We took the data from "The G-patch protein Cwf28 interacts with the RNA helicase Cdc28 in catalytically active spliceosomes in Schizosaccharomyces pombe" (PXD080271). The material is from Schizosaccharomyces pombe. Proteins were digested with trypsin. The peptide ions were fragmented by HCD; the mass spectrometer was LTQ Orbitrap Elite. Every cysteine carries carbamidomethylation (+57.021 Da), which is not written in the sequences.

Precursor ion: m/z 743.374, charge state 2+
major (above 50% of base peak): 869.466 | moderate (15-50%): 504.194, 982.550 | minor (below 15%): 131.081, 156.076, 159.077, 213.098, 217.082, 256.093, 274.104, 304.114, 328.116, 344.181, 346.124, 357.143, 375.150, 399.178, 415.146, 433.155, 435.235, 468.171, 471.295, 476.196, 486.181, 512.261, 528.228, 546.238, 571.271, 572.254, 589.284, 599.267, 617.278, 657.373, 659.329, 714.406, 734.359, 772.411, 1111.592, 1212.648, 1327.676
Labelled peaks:
- 156.076: y1 +H
- 213.098: y2 +G
- 399.178: y3 +W
- 512.261: y4 +L
- 659.329: y5 +F
- 772.411: y6 +L
- 869.466: y7 +P
- 435.235: y7++
- 982.550: y8 +L
- 1111.592: y9 +E
- 1212.648: y10 +T
- 1327.676: y11 +D
- 159.077: b2 +AS
- 274.104: b3 +D
- 375.150: b4 +T
- 504.194: b5 +E
- 617.278: b6 +L
- 256.093: b3-H2O
- 357.143: b4-H2O
- 486.181: b5-H2O
- 599.267: b6-H2O
- 131.081: a2
- 476.196: a5
- 589.284: a6
- 217.082: internal-DT
- 304.114: internal-SDT
- 328.116: internal-DTE-H2O
- 344.181: internal-TEL
- 346.124: internal-DTE
- 433.155: internal-SDTE
- 471.295: internal-LPLF
- 657.373: internal-PLFLW
Match: ASDTELPLFLWGH
Match confidence: very high, 99%
PTMs: none
Formula: C70H100N16O20
Monoisotopic mass: 1484.7300 Da
Cleavages seen: 11 of 12
Source protein: Putative monoglyceride lipase (mgl1, O94305)
Measured neutral mass: 1484.733 Da